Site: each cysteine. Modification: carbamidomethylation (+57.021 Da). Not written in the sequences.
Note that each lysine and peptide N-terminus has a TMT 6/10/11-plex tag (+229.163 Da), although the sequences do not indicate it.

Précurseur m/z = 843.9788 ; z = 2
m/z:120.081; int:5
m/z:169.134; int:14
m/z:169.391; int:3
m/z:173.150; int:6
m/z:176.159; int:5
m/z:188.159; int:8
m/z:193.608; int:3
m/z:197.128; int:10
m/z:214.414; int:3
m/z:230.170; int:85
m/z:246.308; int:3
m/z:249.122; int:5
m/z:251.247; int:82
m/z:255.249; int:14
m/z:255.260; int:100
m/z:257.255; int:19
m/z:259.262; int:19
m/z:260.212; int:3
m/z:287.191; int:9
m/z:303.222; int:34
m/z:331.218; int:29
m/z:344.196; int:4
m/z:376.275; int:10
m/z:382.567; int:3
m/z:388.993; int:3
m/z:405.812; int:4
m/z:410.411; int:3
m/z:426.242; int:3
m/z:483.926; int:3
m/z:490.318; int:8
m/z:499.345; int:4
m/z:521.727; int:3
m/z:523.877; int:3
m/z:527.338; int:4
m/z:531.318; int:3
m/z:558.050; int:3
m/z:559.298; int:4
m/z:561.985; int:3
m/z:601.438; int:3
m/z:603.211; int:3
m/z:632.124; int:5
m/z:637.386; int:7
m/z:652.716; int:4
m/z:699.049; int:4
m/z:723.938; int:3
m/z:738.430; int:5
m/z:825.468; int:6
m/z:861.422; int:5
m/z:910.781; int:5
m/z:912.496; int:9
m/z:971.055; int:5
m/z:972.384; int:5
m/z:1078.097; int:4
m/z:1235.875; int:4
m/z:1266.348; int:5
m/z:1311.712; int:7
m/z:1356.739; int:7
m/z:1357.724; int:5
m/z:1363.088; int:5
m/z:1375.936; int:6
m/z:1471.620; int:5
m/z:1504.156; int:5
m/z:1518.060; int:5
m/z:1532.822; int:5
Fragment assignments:
mz,ion
120.08,imm F
230.17,whole tag
303.22,a1
331.22,b1
376.28,y1
490.32,y2
499.35,a3
527.34,b3
637.39,y3
738.43,y4
825.47,y5
912.50,y6
1356.74,y10
Peptide: TPVFTSSTFNK
P(correct): 99%
Modifications: only the fixed ones | Chemical formula: C72[13C]8H125N15[15N]2O22 | Calculated monoisotopic mass: 1685.9394 Da | Error: +2.2 ppm | Protein: Serine racemase (MGAL_10B036410, A0A8B6D8G7) | Precursor neutral mass: 1685.943 Da

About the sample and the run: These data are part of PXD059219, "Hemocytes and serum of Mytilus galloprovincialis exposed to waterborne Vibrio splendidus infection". Sample origin: Mytilus galloprovincialis. The protein sample was treated with trypsin for digestion. Instrument | LTQ Orbitrap Elite.